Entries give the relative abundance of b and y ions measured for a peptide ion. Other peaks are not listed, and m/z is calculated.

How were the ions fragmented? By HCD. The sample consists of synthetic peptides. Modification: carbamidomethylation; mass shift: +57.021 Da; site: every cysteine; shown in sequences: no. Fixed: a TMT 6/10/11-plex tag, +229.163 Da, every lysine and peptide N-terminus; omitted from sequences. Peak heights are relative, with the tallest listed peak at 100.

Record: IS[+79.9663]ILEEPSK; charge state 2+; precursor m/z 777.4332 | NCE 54
peak 343.254 100 (b1+)
peak 376.276 30 (y1+)
peak 463.308 12 (y2+)
peak 560.361 28 (y3+)
peak 689.403 3 (y4+)

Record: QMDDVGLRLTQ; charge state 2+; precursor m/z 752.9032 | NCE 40
peak 147.076 29 (y1+)
peak 248.124 21 (y2+)
peak 358.229 54 (b1+)
peak 489.269 16 (b2+)
peak 517.309 7 (y4+)
peak 572.803 21 (b8++)
peak 604.296 43 (b3+)
peak 629.345 5 (b9++)
peak 679.869 5 (b10++)
peak 687.415 14 (y6+)
peak 719.323 100 (b4+)
peak 786.483 86 (y7+)
peak 818.392 24 (b5+)
peak 875.413 54 (b6+)
peak 901.510 37 (y8+)
peak 988.497 14 (b7+)
peak 1016.537 6 (y9+)
peak 1147.578 15 (y10+)

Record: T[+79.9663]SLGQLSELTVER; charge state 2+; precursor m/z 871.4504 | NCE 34
peak 175.119 100 (y1+)
peak 304.162 15 (y2+)
peak 403.230 12 (y3+)
peak 411.184 49 (b1+)
peak 498.216 8 (b2+)
peak 504.278 12 (y4+)
peak 611.300 15 (b3+)
peak 617.362 26 (y5+)
peak 668.322 5 (b4+)
peak 746.404 8 (y6+)
peak 796.380 12 (b5+)
peak 833.436 19 (y7+)
peak 909.464 8 (b6+)
peak 946.520 12 (y8+)
peak 1074.579 7 (y9+)
peak 1131.600 17 (y10+)
peak 1244.684 6 (y11+)
peak 1331.717 17 (y12+)

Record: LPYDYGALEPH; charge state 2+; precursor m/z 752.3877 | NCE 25
peak 156.077 9 (y1+)
peak 253.130 100 (y2+)
peak 343.254 17 (b1+)
peak 382.172 6 (y3+)
peak 495.256 2 (y4+)
peak 603.370 1 (b3+)
peak 623.315 1 (y6+)
peak 718.397 13 (b4+)
peak 786.378 7 (y7+)
peak 881.461 2 (b5+)
peak 938.482 3 (b6+)
peak 1009.519 11 (b7+)
peak 1122.603 8 (b8+)
peak 1161.521 7 (y10+)
peak 1251.646 54 (b9+)

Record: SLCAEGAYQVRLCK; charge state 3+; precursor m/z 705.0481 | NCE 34
peak 317.202 71 (b1+)
peak 376.276 51 (y1+)
peak 403.249 9 (y4++)
peak 430.286 47 (b2+)
peak 452.784 9 (y5++)
peak 536.306 56 (y2+)
peak 590.317 36 (b3+)
peak 598.345 6 (y7++)
peak 633.863 5 (y8++)
peak 649.390 62 (y3+)
peak 661.354 29 (b4+)
peak 662.374 100 (y9++)
peak 726.895 26 (y10++)
peak 732.877 25 (b11++)
peak 762.414 44 (y11++)
peak 790.397 32 (b5+)
peak 805.492 6 (y4+)
peak 842.429 47 (y12++)
peak 847.418 38 (b6+)
peak 898.971 38 (y13++)
peak 918.455 60 (b7+)
peak 1081.519 15 (b8+)
peak 1209.577 12 (b9+)
peak 1323.740 8 (y9+)

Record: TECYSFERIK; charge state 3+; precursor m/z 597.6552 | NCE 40
peak 323.234 33 (y3++)
peak 331.218 22 (b1+)
peak 376.276 100 (y1+)
peak 387.755 5 (y4++)
peak 460.260 47 (b2+)
peak 489.360 66 (y2+)
peak 504.806 9 (y6++)
peak 586.337 8 (y7++)
peak 620.291 68 (b3+)
peak 645.461 5 (y3+)
peak 651.803 20 (b8++)
peak 666.353 24 (y8++)
peak 708.345 4 (b9++)
peak 730.874 22 (y9++)
peak 783.354 37 (b4+)
peak 870.386 46 (b5+)
peak 921.572 4 (y5+)
peak 1008.604 12 (y6+)
peak 1017.455 13 (b6+)
peak 1146.497 18 (b7+)
peak 1171.667 7 (y7+)
peak 1302.599 4 (b8+)
peak 1331.698 7 (y8+)

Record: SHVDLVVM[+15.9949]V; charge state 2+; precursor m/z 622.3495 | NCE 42
peak 265.122 12 (y2+)
peak 317.202 4 (b1+)
peak 334.682 100 (b4++)
peak 364.190 2 (y3+)
peak 391.224 29 (b5++)
peak 440.758 4 (b6++)
peak 454.261 16 (b2+)
peak 553.330 5 (b3+)
peak 668.357 45 (b4+)
peak 781.441 17 (b5+)
peak 880.509 7 (b6+)

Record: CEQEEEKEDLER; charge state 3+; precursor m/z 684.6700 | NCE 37
peak 175.119 62 (y1+)
peak 304.162 4 (y2+)
peak 390.201 13 (b1+)
peak 417.246 69 (y3+)
peak 509.790 14 (y6++)
peak 519.243 17 (b2+)
peak 532.273 12 (y4+)
peak 574.311 13 (y7++)
peak 638.833 13 (y8++)
peak 647.302 12 (b3+)
peak 661.315 5 (y5+)
peak 696.347 10 (b7++)
peak 703.354 4 (y9++)
peak 760.869 12 (b8++)
peak 767.383 9 (y10++)
peak 776.345 15 (b4+)
peak 818.382 100 (b9++)
peak 831.905 9 (y11++)
peak 874.924 12 (b10++)
peak 905.387 11 (b5+)
peak 939.446 43 (b11++)
peak 1018.573 2 (y6+)
peak 1034.430 8 (b6+)
peak 1147.616 1 (y7+)
peak 1405.701 1 (y9+)

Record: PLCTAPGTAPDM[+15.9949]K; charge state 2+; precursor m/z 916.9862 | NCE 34
peak 327.223 2 (b1+)
peak 376.276 23 (y1+)
peak 440.307 39 (b2+)
peak 523.311 33 (y2+)
peak 600.338 35 (b3+)
peak 701.385 52 (b4+)
peak 735.391 25 (y4+)
peak 772.422 100 (b5+)
peak 806.428 10 (y5+)
peak 869.475 3 (b6+)
peak 907.476 3 (y6+)
peak 926.497 5 (b7+)
peak 1027.544 19 (b8+)
peak 1061.550 27 (y8+)
peak 1098.582 22 (b9+)
peak 1132.587 3 (y9+)
peak 1233.635 3 (y10+)
peak 1310.661 19 (b11+)
peak 1393.665 3 (y11+)

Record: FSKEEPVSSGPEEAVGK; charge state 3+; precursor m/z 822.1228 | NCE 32
peak 376.276 39 (y1+)
peak 377.239 9 (b1+)
peak 411.268 4 (b3++)
peak 433.297 100 (y2+)
peak 464.271 4 (b2+)
peak 475.789 24 (b4++)
peak 479.774 11 (y7++)
peak 508.285 4 (y8++)
peak 532.366 55 (y3+)
peak 540.310 92 (b5++)
peak 588.837 28 (b6++)
peak 595.317 3 (y10++)
peak 603.403 52 (y4+)
peak 638.371 68 (b7++)
peak 681.887 44 (b8++)
peak 693.377 10 (y12++)
peak 725.403 34 (b9++)
peak 732.445 29 (y5+)
peak 753.914 51 (b10++)
peak 757.899 3 (y13++)
peak 802.440 6 (b11++)
peak 861.488 7 (y6+)
peak 866.962 29 (b12++)
peak 931.483 39 (b13++)
peak 950.571 4 (b4+)
peak 958.541 28 (y7+)
peak 967.001 31 (b14++)
peak 1001.049 3 (y15++)
peak 1015.562 20 (y8+)
peak 1016.536 25 (b15++)
peak 1044.565 6 (y16++)
peak 1045.046 5 (b16++)
peak 1079.614 18 (b5+)
peak 1102.594 17 (y9+)
peak 1189.626 17 (y10+)
peak 1275.735 6 (b7+)
peak 1362.767 3 (b8+)
peak 1385.747 15 (y12+)
peak 1449.799 4 (b9+)
peak 1506.820 6 (b10+)
peak 1514.790 2 (y13+)

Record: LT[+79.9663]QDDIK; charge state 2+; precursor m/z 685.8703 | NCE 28
peak 343.254 44 (b1+)
peak 376.276 50 (y1+)
peak 489.360 97 (y2+)
peak 524.268 43 (b2+)
peak 604.387 56 (y3+)
peak 719.414 21 (y4+)
peak 767.354 25 (b4+)
peak 847.472 100 (y5+)
peak 882.381 45 (b5+)
peak 995.465 15 (b6+)